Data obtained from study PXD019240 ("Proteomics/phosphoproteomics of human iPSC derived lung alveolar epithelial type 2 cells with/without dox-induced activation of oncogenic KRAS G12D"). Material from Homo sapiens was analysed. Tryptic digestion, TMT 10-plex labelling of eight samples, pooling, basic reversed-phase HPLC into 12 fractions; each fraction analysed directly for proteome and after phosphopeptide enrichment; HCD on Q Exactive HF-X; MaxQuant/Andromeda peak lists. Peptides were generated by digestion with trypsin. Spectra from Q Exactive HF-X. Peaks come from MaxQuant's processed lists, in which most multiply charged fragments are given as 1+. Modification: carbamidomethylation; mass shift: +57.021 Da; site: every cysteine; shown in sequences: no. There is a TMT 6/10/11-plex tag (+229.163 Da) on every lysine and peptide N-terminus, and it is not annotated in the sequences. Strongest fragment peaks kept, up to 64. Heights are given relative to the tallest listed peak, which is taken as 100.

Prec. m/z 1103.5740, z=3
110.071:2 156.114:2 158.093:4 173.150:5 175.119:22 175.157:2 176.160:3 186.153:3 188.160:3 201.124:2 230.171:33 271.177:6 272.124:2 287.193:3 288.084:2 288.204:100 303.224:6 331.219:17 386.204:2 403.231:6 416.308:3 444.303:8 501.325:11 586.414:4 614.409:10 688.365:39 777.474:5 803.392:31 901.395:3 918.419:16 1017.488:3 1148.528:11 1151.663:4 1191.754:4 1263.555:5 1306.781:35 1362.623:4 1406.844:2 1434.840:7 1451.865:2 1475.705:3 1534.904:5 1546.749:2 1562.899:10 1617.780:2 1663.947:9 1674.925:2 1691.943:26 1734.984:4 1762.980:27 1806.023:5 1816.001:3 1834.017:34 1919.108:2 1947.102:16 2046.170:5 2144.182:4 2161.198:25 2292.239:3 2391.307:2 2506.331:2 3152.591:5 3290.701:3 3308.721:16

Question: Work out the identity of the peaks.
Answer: 158.093: y(1)-NH3, 175.119: y(1), 230.171: cleaved tag, 271.177: y(2)-NH3, 272.124: internal-EAA, 288.084: internal-N(deam)DG, 288.204: y(2), 303.224: a(1), 331.219: b(1), 386.204: y(3)-NH3, 403.231: y(3), 416.308: a(2), 444.303: b(2), 501.325: b(3), 586.414: a(4), 614.409: b(4), 688.365: y(6), 777.474: b(5), 803.392: y(7), 901.395: y(8)-NH3, 918.419: y(8), 1017.488: y(9), 1148.528: y(10), 1191.754: b(7), 1263.555: y(11), 1306.781: b(8), 1362.623: y(12), 1406.844: a(9), 1434.840: b(9), 1475.705: y(13), 1534.904: a(10), 1546.749: y(14), 1562.899: b(10), 1617.780: y(15), 1663.947: a(11), 1674.925: b(11)-NH3, 1691.943: b(11), 1734.984: a(12), 1762.980: b(12), 1806.023: a(13), 1816.001: b(13)-H2O, 1834.017: b(13), 1919.108: a(14), 1947.102: b(14), 2046.170: b(15), 2144.182: b(16)-NH3, 2161.198: b(16), 2292.239: b(17), 2391.307: b(18), 2506.331: b(19), 3308.721: prec

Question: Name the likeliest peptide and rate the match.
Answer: TLGLYGKDQQEAALVDMVN(deam)DGVEDLR
Confidence in the match: 99%
Not ruled out: nothing close